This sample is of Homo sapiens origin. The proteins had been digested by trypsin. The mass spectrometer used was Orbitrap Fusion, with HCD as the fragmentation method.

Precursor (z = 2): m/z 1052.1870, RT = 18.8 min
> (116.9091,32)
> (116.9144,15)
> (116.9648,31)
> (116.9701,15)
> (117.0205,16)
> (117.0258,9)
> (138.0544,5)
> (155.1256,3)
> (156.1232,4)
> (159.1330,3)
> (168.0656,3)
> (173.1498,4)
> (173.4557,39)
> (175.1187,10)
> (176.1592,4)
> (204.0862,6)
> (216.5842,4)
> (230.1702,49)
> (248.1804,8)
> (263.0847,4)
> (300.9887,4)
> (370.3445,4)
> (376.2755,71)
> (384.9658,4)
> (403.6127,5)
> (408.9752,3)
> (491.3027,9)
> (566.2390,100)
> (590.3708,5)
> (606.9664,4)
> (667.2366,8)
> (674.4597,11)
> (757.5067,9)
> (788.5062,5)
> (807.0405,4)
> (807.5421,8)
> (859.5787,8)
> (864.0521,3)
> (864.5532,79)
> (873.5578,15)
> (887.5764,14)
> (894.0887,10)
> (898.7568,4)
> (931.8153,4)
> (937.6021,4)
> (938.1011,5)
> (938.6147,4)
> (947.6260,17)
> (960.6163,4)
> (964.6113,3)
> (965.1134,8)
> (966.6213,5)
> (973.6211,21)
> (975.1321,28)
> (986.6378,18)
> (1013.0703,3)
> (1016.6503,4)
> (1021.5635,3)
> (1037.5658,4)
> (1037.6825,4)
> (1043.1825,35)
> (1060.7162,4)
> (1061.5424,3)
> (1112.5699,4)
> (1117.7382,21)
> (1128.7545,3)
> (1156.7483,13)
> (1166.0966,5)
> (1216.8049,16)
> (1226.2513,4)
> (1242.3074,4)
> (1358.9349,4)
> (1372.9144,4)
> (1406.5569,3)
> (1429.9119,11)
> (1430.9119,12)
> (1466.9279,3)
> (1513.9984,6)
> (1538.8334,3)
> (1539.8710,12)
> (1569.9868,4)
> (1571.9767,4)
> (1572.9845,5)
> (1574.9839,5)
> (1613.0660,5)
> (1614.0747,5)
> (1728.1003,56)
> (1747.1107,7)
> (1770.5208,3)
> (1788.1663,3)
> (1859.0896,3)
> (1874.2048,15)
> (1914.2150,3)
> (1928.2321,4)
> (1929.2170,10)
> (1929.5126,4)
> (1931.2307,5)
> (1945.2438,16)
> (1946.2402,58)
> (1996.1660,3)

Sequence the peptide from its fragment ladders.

The precursor m/z of 1052.1870 at charge 2+ translates to a neutral mass of 2102.359 Da.

y ladder as read from the C-terminus, with water plus a proton (19.018) as the base:
y1 376.2755: +357.2577 = K(+229.16)
y2 491.3027: +115.0272 = D
y3 590.3708: +99.0681 = V
y4 947.6260: +357.2552 = K(+229.16)
y5 1060.7162: +113.0902 = L/I
y6 1117.7382: +57.0220 = G
y7 1216.8049: +99.0667 = V
y 1429.9119: +213.1070 = perhaps G + R, or N + V (order unknown)
Last y ion to whole peptide (MH+): 673.45 = perhaps K(+229.16) + S, after taking off the terminal +229.16 (order unknown)

Take a proton (1.007) as the start and read the b series from the N-terminus:
b2 674.4597: +673.4524 = perhaps K(+229.16) + S, after taking off the terminal +229.16 (order unknown)
b 788.5062: +114.0465 = a gap consistent with N, or G + G
b 887.5764: +99.0702 = V
b 986.6378: +99.0614 = V
b 1156.7483: +170.1105 = perhaps A + V, or G + L/I (order unknown)
b 1513.9984: +357.2501 = K(+229.16)
b 1613.0660: +99.0676 = V
b 1728.1003: +115.0343 = D
From the last b ion up to MH+ less water: 357.26 = K(+229.16)

Putting the steps together: [673.4524 Da][114.0465 Da]VVGLK[TMT6plex]VDK[TMT6plex]. This is not a full sequence. Each L may be isoleucine.

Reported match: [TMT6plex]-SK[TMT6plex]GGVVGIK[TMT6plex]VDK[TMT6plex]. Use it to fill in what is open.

673.4524 Da is [TMT6plex]-SK[TMT6plex], whose residues add up to 673.453.
114.0465 Da is GG, whose residues add up to 114.043.
Peptide mass: 2102.360 Da (calculated).

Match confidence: 0.99
Annotation:
y1: 376.2755
y2: 491.3027
y3: 590.3708
y4: 947.6260
y5: 1060.7162
y6: 1117.7382
y7: 1216.8049
y10: 1429.9119
y11²⁺: 894.0887
b2: 674.4597
b4: 788.5062
b5: 887.5764
b6: 986.6378
b8: 1156.7483
b9: 1513.9984
b9²⁺: 757.5067
b10: 1613.0660
b10²⁺: 807.0405
b11: 1728.1003
b11²⁺: 864.5532
a5: 859.5787
a8: 1128.7545
prec-H2O²⁺: 1043.1825
intact tag: 230.1702
y10 isotope: 1430.9119
b10 isotope: 1614.0747